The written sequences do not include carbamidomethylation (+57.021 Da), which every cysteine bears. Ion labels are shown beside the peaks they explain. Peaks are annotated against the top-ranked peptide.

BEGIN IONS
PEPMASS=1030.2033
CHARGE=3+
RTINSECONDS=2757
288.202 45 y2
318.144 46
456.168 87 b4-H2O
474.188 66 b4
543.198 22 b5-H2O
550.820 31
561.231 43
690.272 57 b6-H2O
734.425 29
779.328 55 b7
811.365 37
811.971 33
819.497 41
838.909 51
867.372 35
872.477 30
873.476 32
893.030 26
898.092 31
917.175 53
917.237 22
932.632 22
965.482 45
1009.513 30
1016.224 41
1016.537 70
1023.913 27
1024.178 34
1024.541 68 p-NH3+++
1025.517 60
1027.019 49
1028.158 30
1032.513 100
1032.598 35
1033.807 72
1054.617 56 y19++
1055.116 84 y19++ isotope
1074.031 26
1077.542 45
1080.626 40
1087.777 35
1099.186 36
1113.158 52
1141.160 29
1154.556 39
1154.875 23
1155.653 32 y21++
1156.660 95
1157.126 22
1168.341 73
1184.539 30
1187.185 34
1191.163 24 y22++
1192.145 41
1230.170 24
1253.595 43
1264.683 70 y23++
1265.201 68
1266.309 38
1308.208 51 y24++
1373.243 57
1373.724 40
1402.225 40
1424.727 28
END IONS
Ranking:
* (carb)-EATESFASDPILYRPVAVALDTKGPEIR, probability 40%
Measured neutral mass: 3087.588 Da

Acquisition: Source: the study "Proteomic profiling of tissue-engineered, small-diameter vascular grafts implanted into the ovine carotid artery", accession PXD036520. The biological source of the sample is Ovis aries. Tissue homogenised in T-PER with protease inhibitors, acetone precipitation, urea, DTT/iodoacetamide, trypsin digestion, stage-tip desalting; label-free shotgun UHPLC-MS/MS on timsTOF Pro. The protease used was trypsin. The mass spectrometer was timsTOF Pro.